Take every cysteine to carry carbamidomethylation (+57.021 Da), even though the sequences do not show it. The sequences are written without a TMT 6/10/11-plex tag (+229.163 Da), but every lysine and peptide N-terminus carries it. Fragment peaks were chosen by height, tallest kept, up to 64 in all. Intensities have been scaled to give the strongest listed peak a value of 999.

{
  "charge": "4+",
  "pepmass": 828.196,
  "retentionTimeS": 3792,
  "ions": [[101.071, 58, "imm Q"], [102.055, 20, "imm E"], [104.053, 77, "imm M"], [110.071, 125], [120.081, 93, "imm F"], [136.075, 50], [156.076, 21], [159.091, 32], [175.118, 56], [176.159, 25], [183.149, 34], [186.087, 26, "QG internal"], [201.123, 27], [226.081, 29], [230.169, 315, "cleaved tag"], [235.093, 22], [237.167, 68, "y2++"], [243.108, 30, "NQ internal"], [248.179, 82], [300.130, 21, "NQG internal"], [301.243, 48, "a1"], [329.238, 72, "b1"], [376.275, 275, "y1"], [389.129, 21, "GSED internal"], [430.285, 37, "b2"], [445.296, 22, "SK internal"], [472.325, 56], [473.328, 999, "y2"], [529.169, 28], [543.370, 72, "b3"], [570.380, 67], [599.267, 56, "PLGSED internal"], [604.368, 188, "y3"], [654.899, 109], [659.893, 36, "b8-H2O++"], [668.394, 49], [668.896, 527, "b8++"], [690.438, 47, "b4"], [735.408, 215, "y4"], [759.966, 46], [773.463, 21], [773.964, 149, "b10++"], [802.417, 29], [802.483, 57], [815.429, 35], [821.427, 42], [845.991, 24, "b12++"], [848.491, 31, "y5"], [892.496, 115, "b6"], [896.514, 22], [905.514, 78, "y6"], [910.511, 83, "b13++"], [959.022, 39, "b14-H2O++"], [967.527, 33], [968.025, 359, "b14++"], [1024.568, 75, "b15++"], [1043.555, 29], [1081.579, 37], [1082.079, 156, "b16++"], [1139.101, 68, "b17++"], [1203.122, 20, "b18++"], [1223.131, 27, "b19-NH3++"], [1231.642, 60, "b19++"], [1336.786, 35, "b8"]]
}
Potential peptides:
#1 VTLFSDSKPLGSEDIDNQGLMMPK (confidence 99%)
Chemical formula: C137[13C]12H244N31[15N]3O45S2; Intensity explained: 80%; Bonds covered: 19 of 23; From protein: Ribosome biogenesis protein BMS1 homolog (BMS1, Q14692); Neutral mass: 3308.755 Da

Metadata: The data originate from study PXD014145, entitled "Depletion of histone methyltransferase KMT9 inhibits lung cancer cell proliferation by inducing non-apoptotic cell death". Organism(s): Homo sapiens. Cells lysed in RapiGest/HEPES, reduced (DTT), alkylated (iodoacetamide), two-step trypsin digestion, iST desalting, TMT-10plex labelling, high-pH reversed-phase fractionation; nanoLC C18 on Q Exactive Plus, DDA top-10. Recorded for this sample: strain: A549; material: cells; time: 3 days after transfection; medium: DMEM with 10% fetal calf serum; mixed conditions: siControl and siKMT9alpha knock-down, 4 replicates each. Proteins were cut into peptides with trypsin. Tandem mass spectra were obtained by HCD.